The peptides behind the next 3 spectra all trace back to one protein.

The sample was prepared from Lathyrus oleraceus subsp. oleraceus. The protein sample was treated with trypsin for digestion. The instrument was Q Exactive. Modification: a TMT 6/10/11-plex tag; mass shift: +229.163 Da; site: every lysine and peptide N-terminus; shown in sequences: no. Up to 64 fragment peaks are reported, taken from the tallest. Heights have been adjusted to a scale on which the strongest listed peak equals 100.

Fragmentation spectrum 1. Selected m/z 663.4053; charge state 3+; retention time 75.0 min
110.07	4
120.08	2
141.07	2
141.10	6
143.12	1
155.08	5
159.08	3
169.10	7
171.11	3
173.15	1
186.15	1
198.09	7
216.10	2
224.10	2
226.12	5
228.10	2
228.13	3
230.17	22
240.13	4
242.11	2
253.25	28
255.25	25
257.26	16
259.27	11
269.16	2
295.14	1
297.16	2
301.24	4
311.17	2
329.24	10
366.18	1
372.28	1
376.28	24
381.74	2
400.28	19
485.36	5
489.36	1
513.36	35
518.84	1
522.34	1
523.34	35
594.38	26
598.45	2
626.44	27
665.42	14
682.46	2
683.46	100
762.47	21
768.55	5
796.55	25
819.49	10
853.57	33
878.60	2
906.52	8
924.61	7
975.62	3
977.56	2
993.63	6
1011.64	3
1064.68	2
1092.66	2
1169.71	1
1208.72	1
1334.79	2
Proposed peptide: VALLGLGASASGPAAFK - 0.99
Ion assignments: immonium F = 120.08 | int(AS-H2O) = 141.07 | int(PA-CO) = 141.10 | int(LG-CO) = 143.12 | int(GP) = 155.08 | int(AS) = 159.08 | int(PA) = 169.10 | int(LG) = 171.11 | int(GAS-H2O) = 198.09 | int(GAS) = 216.10 | int(SGP-H2O) = 224.10 | int(GPA) = 226.12 | int(GLG) = 228.13 | tag ion = 230.17 | int(PAA) = 240.13 | int(SGP) = 242.11 | int(GPAA) = 297.16 | a1 = 301.24 | b1 = 329.24 | a2 = 372.28 | y1 = 376.28 | y5++ = 381.74 | b2 = 400.28 | a3 = 485.36 | b3 = 513.36 | y2 = 523.34 | y3 = 594.38 | a4 = 598.45 | b4 = 626.44 | y4 = 665.42 | b5 = 683.46 | y5 = 762.47 | a6 = 768.55 | b6 = 796.55 | y6 = 819.49 | b7 = 853.57 | y7 = 906.52 | b8 = 924.61 | y8 = 977.56 | b9-H2O = 993.63 | b9 = 1011.64 | b11 = 1169.71 | b12-H2O = 1208.72

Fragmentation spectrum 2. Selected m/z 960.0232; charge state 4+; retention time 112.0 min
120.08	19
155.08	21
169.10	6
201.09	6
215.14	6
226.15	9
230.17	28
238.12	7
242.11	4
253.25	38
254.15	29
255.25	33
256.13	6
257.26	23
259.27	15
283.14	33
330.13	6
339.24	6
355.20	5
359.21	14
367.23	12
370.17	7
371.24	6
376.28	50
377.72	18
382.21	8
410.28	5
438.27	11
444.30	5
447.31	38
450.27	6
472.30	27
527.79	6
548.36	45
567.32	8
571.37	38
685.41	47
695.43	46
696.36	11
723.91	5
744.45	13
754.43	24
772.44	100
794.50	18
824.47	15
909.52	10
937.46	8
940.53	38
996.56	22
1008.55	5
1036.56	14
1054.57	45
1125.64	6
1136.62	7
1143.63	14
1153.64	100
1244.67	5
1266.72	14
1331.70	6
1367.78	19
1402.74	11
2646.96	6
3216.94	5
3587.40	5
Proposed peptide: ELVNSPANVLTPGVLAEEASTIASTFSDVFTAK - 0.99
Ion assignments: immonium F = 120.08 | int(PG) = 155.08 | int(PA) = 169.10 | int(AE) = 201.09 | int(LT) = 215.14 | tag ion = 230.17 | int(SPA-H2O) = 238.12 | int(PGV) = 254.15 | int(SPA) = 256.13 | int(PAN) = 283.14 | int(AEE) = 330.13 | int(TPGV) = 355.20 | b1 = 359.21 | int(PGVL) = 367.23 | int(NSPA) = 370.17 | y1 = 376.28 | int(PANV) = 382.21 | int(PGVLA) = 438.27 | a2 = 444.30 | y2 = 447.31 | b2 = 472.30 | y3 = 548.36 | int(PGVLAE) = 567.32 | b3 = 571.37 | b4 = 685.41 | y4 = 695.43 | a5 = 744.45 | b5-H2O = 754.43 | b5 = 772.44 | y5 = 794.50 | y6 = 909.52 | b7 = 940.53 | y7 = 996.56 | b8-H2O = 1036.56 | b8 = 1054.57 | a9 = 1125.64 | b9-NH3 = 1136.62 | y8 = 1143.63 | b9 = 1153.64 | y9 = 1244.67 | b10 = 1266.72 | y10 = 1331.70 | b11 = 1367.78 | y11 = 1402.74

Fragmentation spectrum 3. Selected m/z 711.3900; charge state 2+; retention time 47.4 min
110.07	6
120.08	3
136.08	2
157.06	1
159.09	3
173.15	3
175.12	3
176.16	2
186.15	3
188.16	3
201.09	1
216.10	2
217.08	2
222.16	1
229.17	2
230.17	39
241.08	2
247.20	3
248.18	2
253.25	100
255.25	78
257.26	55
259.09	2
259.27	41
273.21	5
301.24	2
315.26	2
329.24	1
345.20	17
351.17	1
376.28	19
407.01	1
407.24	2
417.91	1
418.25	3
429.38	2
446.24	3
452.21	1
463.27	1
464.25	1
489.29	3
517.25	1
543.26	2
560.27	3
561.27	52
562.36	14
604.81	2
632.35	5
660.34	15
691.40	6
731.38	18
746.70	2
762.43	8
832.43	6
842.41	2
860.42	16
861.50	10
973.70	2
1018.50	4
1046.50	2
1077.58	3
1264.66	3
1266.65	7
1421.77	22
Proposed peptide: DTDVAEWK - 0.99
Ion assignments: immonium W = 159.09 | tag ion = 230.17 | b1 = 345.20 | y1 = 376.28 | a2 = 418.25 | b2 = 446.24 | b3-H2O = 543.26 | b3 = 561.27 | y2 = 562.36 | a4 = 632.35 | b4 = 660.34 | y3 = 691.40 | b5 = 731.38 | y4 = 762.43 | a6 = 832.43 | b6-H2O = 842.41 | b6 = 860.42 | y5 = 861.50 | a7 = 1018.50 | b7 = 1046.50 | y7 = 1077.58 | p = 1421.77

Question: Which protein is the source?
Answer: Leucine aminopeptidase 1 (KIW84_010593, A0A9D4YLM9, Pisum sativum).

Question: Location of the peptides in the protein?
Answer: DTDVAEWK (76-83), VALLGLGASASGPAAFK (150-166), ELVNSPANVLTPGVLAEEASTIASTFSDVFTAK (259-291).

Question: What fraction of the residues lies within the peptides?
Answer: Covered residues: 58/571 (10%).